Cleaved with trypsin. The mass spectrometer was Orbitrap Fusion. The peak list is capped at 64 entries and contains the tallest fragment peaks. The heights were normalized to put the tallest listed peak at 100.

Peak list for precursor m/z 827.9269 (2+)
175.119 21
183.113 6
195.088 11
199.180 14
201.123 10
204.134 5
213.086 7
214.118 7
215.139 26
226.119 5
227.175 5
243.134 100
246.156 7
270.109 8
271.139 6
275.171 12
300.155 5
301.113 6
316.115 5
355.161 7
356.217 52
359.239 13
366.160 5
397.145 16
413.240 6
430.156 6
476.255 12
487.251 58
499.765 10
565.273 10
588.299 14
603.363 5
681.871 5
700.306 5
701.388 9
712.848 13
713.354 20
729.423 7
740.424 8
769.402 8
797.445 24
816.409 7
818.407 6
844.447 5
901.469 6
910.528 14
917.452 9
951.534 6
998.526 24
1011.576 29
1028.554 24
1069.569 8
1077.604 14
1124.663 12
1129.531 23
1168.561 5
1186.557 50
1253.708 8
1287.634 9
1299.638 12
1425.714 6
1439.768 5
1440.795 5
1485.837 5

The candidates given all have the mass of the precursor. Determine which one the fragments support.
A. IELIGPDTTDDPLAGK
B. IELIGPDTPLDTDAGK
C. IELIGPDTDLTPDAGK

IELIGPDTDLTPDAGK, option C. b and y ions matched to peaks: 10 for A, 10 for B and 13 for C.

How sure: confident, 99%
Fragment assignments: internal LI-CO at 199.180 | y2 at 204.134 | internal PD at 213.086 | a2 at 215.139 | internal LI at 227.175 | b2 at 243.134 | internal GPD at 270.109 | y3 at 275.171 | b3 at 356.217 | internal ELIG at 413.240 | y5 at 487.251 | y11++ at 565.273 | y6 at 588.299 | y7 at 701.388 | y8 at 816.409 | y9 at 917.452 | y11 at 1129.531 | y12 at 1186.557 | y13 at 1299.638